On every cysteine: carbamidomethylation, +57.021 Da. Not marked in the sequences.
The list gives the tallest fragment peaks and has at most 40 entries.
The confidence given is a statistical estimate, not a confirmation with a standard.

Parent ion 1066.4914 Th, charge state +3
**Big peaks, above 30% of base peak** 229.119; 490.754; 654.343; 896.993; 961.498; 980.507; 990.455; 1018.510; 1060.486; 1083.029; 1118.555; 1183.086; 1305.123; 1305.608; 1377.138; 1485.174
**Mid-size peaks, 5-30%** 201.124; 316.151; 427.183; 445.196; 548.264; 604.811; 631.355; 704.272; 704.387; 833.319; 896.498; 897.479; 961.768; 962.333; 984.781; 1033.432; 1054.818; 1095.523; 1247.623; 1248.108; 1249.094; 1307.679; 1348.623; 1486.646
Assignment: VESEGSDEEAEDEGSQLVVLDPDHPLM(+15.99)VR
Assignment confidence: confident, 99%
Close rivals: none
Modified residues: oxidation on M27
Molecular formula: C132H209N35O55S
Theoretical neutral mass: 3196.4354 Da
Precursor error: +5.3 ppm
Share of listed intensity explained: 71%
Bonds covered: 15 of 28
Residues the ladder does not order: V1-E2, D12-V18, P22-H24, P25-R29
Peak assignments: 201.124: a2; 229.119: b2; 316.151: b3; 427.183: b4-18; 445.196: b4; 490.754: y8(2+); 548.264: y9(2+); 604.811: y10(2+); 631.355: y5; 654.343: y11(2+); 704.272: b7; 833.319: b8; 980.507: y8; 990.455: y27(3+); 1018.510: y18(2+); 1060.486: precursor-18(3+); 1083.029: y19(2+); 1095.523: y9; 1118.555: y20(2+); 1183.086: y21(2+); 1305.123: y23(2+); 1307.679: y11; 1348.623: y24(2+); 1377.138: y25(2+); 1485.174: y27(2+)

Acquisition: Source organism: Homo sapiens. The proteins had been digested by trypsin. Acquired with HCD fragmentation.